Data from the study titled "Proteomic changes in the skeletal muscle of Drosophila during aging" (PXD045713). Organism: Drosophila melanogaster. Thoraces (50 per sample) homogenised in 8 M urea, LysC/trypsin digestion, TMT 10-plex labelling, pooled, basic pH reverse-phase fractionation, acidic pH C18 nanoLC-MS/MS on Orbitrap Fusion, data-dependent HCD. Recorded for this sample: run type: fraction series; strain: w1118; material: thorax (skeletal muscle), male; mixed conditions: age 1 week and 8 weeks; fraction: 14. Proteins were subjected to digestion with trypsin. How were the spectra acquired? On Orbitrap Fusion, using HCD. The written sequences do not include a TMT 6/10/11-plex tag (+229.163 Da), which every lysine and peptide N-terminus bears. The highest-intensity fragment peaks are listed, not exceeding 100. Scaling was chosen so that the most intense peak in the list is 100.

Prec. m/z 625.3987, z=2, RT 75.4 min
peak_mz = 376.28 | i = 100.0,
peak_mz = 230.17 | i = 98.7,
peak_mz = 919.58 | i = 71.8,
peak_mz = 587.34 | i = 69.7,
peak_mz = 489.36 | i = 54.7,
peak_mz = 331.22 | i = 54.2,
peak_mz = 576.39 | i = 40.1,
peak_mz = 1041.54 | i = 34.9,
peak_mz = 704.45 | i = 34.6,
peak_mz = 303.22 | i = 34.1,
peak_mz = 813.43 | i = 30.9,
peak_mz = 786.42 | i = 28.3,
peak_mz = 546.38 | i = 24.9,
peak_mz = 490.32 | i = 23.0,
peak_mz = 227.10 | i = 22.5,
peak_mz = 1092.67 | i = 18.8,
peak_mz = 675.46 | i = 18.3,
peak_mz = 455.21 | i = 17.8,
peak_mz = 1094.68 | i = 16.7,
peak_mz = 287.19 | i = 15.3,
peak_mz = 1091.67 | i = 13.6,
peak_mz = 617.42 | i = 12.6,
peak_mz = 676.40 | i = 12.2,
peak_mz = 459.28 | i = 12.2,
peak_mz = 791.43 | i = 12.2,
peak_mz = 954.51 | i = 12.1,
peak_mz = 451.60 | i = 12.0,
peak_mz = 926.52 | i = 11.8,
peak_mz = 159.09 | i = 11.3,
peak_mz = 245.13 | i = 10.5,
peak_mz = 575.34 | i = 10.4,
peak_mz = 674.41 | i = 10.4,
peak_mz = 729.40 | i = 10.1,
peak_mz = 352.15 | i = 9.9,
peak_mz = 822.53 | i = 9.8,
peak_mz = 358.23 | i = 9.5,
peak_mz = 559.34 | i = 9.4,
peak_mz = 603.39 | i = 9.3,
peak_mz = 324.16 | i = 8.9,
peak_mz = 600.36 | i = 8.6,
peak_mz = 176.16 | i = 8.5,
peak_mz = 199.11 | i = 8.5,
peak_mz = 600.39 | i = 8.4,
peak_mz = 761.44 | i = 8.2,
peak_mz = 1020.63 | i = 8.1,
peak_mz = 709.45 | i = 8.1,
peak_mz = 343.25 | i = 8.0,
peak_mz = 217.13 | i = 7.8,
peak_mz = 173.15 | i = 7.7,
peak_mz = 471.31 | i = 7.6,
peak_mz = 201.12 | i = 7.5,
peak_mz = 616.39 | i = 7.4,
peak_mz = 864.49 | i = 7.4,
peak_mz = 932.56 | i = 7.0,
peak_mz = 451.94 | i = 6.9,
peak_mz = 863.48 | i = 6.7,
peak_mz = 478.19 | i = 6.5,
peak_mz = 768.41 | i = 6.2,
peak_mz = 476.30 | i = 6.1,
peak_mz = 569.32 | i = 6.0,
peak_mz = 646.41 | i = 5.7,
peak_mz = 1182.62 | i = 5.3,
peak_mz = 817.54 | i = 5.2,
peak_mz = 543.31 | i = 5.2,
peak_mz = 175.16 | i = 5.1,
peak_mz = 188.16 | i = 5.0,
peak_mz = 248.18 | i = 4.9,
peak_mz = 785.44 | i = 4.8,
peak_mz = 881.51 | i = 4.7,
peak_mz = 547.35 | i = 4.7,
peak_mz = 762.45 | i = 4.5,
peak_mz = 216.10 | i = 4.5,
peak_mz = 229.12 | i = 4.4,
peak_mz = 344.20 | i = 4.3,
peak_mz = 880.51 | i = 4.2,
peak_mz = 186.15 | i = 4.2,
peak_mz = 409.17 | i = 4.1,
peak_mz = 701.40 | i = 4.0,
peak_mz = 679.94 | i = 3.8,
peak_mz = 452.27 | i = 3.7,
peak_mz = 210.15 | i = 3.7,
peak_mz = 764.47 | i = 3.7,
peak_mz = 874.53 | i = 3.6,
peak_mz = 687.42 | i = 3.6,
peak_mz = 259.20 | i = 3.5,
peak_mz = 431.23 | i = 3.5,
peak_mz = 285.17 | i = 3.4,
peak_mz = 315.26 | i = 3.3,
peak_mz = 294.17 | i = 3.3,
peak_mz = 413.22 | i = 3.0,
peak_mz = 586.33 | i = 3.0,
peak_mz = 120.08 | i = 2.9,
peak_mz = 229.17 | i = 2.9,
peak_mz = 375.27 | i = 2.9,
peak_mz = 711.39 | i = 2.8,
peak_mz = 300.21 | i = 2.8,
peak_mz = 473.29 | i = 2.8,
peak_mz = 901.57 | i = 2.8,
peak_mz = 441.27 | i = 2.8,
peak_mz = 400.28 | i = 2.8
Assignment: TPFVSLK
Estimated confidence: 0.99
Precursor error: -1.5 ppm
Bond coverage: 6 of 6
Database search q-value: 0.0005
Species: Drosophila melanogaster
Residues the ladder does not order: none
Interpreted peaks: 120.08 = imm F; 230.17 = tag ion; 303.22 = a1+; 331.22 = b1+; 344.20 = PFV internal; 376.28 = y1+; 400.28 = a2+; 431.23 = PFVS internal; 489.36 = y2+; 547.35 = a3+; 575.34 = b3+; 576.39 = y3+; 616.39 = precursor-H2O++; 646.41 = a4+; 674.41 = b4+; 675.46 = y4+; 761.44 = b5+; 822.53 = y5+; 874.53 = b6+; 901.57 = y6-H2O+; 919.58 = y6+